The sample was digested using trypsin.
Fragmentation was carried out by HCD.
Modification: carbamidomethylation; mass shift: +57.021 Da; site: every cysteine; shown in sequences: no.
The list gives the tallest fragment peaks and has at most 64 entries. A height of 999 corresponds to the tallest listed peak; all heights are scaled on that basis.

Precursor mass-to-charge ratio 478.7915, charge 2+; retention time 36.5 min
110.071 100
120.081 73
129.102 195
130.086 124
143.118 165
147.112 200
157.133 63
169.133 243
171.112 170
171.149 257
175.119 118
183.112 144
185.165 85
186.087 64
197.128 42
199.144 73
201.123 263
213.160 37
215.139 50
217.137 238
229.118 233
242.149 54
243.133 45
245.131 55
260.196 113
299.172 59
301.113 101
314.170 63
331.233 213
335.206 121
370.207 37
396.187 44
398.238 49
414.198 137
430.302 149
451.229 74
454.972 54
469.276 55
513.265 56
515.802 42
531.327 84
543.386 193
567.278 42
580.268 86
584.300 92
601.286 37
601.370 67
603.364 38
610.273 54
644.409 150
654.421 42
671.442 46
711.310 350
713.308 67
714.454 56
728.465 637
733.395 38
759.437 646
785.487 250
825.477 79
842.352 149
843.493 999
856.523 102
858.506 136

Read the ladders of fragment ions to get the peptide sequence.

The precursor m/z of 478.7915 at charge 2+ translates to a neutral mass of 955.568 Da.

y ions: C-terminus first, starting mass water plus a proton (19.018):
y1 147.112: +128.094 = K
y2 260.196: +113.084 = L/I
y3 331.233: +71.037 = A
y4 430.302: +99.069 = V
y5 543.386: +113.084 = L/I
y6 671.442: +128.056 = Q
y7 728.465: +57.023 = G
y8 843.493: +115.028 = perhaps D
Delta (MH+ - last y): 113.08 = L/I

b ions in order from the N-terminus, measured from a proton (1.007):
b2 229.118: +228.111 = a gap that could be D + L/I, or E + V, or M + P
b4 414.198: +185.080 = a gap that could be A + N, or G + Q

So far the sequence reads L[115.028 Da]GQLVALK, with masses in place of the unread parts. L = Leu or Ile.

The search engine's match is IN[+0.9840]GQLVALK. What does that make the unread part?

N[+0.9840] weighs 115.027, for the gap of 115.028.
Calculated mass 955.570 Da; observed 955.568 Da.

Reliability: confident, 99%
Fragment ions: {"129.102": "y1-H2O+", "130.086": "y1-NH3+", "147.112": "y1+", "201.123": "a2+", "229.118": "b2+", "260.196": "y2+", "299.172": "int. GQL", "301.113": "int. N[+0.9840]GQ", "331.233": "y3+", "396.187": "b4-H2O+", "398.238": "int. GQLV", "414.198": "b4+", "430.302": "y4+", "543.386": "y5+", "654.421": "y6-NH3+", "671.442": "y6+", "728.465": "y7+", "843.493": "y8+"}